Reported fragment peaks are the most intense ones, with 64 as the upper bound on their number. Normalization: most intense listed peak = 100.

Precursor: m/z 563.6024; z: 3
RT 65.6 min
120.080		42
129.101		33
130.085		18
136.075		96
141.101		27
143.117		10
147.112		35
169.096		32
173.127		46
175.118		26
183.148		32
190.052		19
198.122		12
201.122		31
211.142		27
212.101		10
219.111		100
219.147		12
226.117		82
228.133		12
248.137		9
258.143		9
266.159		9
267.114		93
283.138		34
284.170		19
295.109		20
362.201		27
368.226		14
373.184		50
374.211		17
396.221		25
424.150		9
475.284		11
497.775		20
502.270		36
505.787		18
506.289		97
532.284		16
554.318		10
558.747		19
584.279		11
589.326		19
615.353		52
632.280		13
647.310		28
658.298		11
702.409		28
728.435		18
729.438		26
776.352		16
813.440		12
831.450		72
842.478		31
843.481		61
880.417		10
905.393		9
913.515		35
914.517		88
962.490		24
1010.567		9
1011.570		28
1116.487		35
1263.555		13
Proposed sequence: LSPQFPNEEDTFHK
Match confidence: confident
Error: +0.7 ppm
Explained intensity: 20%
Bonds covered: 9 of 13
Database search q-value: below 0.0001
From protein: Translation initiation factor eIF2B subunit beta (EIF2B2, A0A671UZA7)
Residues: 278-291
Organism: Sparus aurata
Measured neutral mass: 1687.785 Da
Order not shown by the fragments: L1-S2, P3-Q4, P6-N7, T11-F12
Ions assigned:
y1 147.112
y2 284.170
y4 532.284
y5 647.310
y6 776.352
y7 905.393
y9 1116.487
y9 2+ 558.747
y10 1263.555
y10 2+ 632.280
b2 201.122
y1-H2O 129.101
y1-NH3 130.085
y2-H2O 266.159
a2 173.127
Imm-F 120.080

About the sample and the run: Sample source (organism): Sparus aurata. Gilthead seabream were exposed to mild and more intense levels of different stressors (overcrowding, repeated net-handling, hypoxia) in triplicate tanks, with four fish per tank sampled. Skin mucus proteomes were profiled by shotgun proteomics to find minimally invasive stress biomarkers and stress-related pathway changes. Recorded for this sample: material: skin mucus; treatment: hypoxia. The proteins had been digested by trypsin. The peptides were measured on Q Exactive.